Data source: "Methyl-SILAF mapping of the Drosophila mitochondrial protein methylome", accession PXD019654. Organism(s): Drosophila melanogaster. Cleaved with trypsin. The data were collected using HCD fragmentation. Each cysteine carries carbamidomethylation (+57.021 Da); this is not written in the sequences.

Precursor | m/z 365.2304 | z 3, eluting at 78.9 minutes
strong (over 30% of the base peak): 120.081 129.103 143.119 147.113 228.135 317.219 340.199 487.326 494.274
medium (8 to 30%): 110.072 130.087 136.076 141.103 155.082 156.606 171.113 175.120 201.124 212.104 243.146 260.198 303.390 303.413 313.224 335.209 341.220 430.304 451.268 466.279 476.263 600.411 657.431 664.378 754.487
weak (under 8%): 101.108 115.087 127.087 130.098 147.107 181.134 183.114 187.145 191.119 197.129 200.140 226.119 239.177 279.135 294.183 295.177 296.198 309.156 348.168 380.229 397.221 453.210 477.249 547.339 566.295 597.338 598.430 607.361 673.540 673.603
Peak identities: y(1) +K at 147.113 | y(2) +L at 260.198 | y(3) +G at 317.219 | y(4) +I at 430.304 | y(5) +G at 487.326 | y(6) +L at 600.411 | y(7) +G at 657.431 | y(8) +P at 754.487 | b(3) +KGG at 243.146 | b(4) +P at 340.199 | b(6) +PG at 494.274 | b(7) +L at 607.361 | b(8) +G at 664.378 | y(1)-18 at 129.103 | y(1)-17 at 130.087 | b(3)-17 at 226.119 | b(6)-18 at 476.263 | b(6)-17 at 477.249 | b(7)-18^2+ at 295.177 | b(9)-18^2+ at 380.229 | a(1) at 101.108 | a(6) at 466.279 | p^2+ at 547.339 | internal GP-28 at 127.087 | internal GL-28 at 143.119 | internal GP at 155.082 | internal GL at 171.113 | internal GGP at 212.104 | internal GLG at 228.135 | internal GGPP at 309.156 | internal GLGI at 341.220
Interpretation: KGGPPGLGIGLK
Chance of being right: 99%
Next best: none
PTMs: none | Chemical formula: C50H88N14O13 | Theoretical neutral mass: 1092.6655 Da | Bond coverage: 9 of 11 | From protein: Prohibitin (Phb2, A8DYI6) | Residues: 15-26 | Organism: Drosophila melanogaster | Cleavage: one end was not made by the enzyme